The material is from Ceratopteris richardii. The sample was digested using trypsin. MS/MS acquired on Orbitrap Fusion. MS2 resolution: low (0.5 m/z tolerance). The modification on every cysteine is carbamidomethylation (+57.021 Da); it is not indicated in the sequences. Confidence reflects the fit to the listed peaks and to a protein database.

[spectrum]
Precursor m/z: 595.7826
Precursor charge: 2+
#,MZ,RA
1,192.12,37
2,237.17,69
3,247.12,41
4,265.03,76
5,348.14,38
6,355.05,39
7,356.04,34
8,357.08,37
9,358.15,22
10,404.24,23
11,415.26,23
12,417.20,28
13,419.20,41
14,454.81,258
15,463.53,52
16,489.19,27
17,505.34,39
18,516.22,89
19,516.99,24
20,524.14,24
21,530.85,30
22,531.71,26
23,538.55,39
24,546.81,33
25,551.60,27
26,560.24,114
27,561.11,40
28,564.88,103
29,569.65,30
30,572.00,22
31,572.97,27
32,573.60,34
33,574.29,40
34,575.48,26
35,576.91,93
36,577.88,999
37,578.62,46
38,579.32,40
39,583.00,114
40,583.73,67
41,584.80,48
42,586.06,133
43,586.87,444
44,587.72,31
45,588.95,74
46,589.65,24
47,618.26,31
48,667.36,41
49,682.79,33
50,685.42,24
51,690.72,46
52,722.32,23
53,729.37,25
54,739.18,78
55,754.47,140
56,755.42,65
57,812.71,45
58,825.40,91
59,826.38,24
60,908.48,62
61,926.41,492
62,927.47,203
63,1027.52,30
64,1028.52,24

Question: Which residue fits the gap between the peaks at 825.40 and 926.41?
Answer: The peaks are 101.01 apart, matching threonine (T) with residue mass 101.05.

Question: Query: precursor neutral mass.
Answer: First m/z − 1.00728, then × 2: 1189.551 Da.

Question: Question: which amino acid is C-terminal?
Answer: Lysine [K].

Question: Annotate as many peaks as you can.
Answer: a2 at 237.17; b2-H2O at 247.12; b2 at 265.03; b3-H2O at 348.14; b4-H2O at 419.20; y8-H2O 2+ at 454.81; b5 at 524.14; precursor-H2O 2+ at 586.87; y5 at 667.36; y6 at 754.47; y6 13C at 755.42; y7 at 825.40; y7 13C at 826.38; y8-H2O at 908.48; y8 at 926.41; y8 13C at 927.47; y9 at 1027.52; y9 13C at 1028.52

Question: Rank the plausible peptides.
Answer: YTTASEYLDK, 99%

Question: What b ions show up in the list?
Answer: b2 and b5.